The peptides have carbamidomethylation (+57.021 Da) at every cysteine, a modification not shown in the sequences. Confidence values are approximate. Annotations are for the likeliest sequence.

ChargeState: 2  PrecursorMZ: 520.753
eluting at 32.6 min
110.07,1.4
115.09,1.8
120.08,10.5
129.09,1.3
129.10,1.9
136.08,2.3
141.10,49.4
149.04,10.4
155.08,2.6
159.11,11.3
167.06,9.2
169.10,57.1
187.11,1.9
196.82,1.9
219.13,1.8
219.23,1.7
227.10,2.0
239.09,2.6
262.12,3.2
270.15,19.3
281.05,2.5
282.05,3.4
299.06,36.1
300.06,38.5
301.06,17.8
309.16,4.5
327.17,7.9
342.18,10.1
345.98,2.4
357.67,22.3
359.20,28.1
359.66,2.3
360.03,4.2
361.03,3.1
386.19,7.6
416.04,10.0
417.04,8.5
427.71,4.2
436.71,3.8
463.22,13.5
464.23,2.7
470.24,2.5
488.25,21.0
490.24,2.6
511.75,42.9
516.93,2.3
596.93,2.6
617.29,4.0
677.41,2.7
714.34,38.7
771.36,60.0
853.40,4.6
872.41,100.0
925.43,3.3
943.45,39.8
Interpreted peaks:
y(3) +PSR	359.20
y(4) +E	488.25
y(5) +E	617.29
y(6) +P	714.34
y(6)^2	357.67
y(7) +G	771.36
y(7)^2	386.19
y(8) +T	872.41
y(8)^2	436.71
y(9) +A	943.45
b(2) +PA	169.10
b(3) +T	270.15
b(4) +G	327.17
y(3)-17	342.18
y(4)-18	470.24
y(8)-18^2	427.71
y(9)-18	925.43
y(9)-18^2	463.22
b(4)-18	309.16
a(2)	141.10
prec-18^2	511.75
internal-GP	155.08
internal-PE	227.10
Peptide: PATGPEEPSR - firm, 99%
Calculated monoisotopic mass: 1039.4934 Da
Share of listed intensity explained: 72%
Cleavages seen: 7 of 9
Protein match: Prickle planar cell polarity protein 3 (PRICKLE3, O43900)
Protein positions: 418-427
Species: Homo sapiens
Order not shown by the fragments: P8-R10

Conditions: Derived from Homo sapiens. Precursor fragmentation: HCD.